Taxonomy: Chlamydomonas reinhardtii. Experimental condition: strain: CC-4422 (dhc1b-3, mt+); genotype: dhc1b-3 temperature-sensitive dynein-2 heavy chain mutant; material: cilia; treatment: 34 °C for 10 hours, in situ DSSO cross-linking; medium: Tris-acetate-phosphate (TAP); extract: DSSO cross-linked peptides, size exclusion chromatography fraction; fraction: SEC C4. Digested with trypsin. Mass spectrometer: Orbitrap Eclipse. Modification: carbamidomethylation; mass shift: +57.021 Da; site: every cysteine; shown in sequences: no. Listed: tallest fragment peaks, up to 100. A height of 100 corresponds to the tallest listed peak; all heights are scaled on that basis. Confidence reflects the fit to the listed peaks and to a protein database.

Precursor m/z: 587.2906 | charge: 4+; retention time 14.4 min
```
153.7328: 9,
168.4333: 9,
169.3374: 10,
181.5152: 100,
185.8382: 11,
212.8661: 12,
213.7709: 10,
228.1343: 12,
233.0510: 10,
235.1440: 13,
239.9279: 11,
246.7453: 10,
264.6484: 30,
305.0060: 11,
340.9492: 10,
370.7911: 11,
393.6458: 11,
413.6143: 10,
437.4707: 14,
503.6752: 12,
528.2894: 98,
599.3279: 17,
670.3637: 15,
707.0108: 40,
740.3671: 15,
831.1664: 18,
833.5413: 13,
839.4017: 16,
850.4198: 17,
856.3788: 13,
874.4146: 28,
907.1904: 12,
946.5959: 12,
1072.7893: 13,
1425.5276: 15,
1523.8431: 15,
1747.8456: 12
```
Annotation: 599.3279: y5, 528.2894: b5, 264.6484: b5++, 874.4146: b15++
Possible sequences:
1. RGSQVVCPFRSTENEAMHLK (55%)
Neutral mass: 2345.133 Da